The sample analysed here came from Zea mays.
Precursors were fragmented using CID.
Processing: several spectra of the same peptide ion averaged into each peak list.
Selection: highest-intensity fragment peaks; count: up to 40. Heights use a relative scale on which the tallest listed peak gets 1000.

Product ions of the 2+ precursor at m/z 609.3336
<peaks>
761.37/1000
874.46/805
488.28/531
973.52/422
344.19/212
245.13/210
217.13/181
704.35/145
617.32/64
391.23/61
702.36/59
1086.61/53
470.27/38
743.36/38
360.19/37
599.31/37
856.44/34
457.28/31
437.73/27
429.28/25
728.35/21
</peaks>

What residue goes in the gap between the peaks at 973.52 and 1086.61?
A gap of 113.09 fits leucine or isoleucine (L/I), residue mass 113.08.

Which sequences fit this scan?
MLVIGSEPPFK (prob. 0.99)

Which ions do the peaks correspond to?
391.23 = y3, 488.28 = y4, 617.32 = y5, 704.35 = y6, 761.37 = y7, 874.46 = y8, 437.73 = y8²⁺, 973.52 = y9, 1086.61 = y10, 245.13 = b2, 344.19 = b3, 457.28 = b4, 470.27 = y4-H2O, 599.31 = y5-H2O, 743.36 = y7-H2O, 856.44 = y8-H2O, 217.13 = a2, 429.28 = a4

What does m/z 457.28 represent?
m/z 457.28 represents b4, namely the first 4 residues (MLVI), charge 1+.

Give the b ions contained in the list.
b2, b3 and b4.

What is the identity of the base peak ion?
The ion at m/z 761.37 is y7, corresponding to the last 7 residues (GSEPPFK), charge 1+.